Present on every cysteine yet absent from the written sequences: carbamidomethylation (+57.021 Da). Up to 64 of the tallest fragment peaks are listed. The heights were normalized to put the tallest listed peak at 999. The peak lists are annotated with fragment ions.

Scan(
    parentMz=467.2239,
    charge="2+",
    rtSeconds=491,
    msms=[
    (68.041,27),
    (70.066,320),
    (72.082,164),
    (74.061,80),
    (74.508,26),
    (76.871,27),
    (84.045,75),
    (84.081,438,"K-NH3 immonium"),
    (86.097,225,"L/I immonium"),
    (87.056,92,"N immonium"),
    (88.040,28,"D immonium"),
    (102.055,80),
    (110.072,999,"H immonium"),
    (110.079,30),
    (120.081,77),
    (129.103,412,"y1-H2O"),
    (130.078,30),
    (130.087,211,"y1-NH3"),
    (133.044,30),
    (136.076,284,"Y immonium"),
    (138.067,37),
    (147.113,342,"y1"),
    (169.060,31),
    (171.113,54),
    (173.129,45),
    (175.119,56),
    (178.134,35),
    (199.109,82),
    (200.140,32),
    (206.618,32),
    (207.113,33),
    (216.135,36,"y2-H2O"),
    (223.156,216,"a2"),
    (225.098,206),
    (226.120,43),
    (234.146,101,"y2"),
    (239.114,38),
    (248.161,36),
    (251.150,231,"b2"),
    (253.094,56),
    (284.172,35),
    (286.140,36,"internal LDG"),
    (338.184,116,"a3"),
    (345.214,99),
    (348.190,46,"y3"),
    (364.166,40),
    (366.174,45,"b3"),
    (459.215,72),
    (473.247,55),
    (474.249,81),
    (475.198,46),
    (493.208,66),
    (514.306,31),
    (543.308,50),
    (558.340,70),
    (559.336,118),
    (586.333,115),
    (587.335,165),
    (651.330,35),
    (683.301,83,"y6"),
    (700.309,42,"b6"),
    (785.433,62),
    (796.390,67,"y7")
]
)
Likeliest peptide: HLDGYNSK, probability 0.99
Modifications: none
Formula: C40H60N12O14
Calculated monoisotopic mass: 932.4352 Da
Mass error: -2.1 ppm
Share of listed intensity explained: 58%
Backbone bonds with an ion: 6 of 7
Precursor neutral mass: 932.433 Da
Order not shown by the fragments: G4-Y5

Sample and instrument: Proteolytic enzyme: trypsin. Fragmentation was carried out by HCD.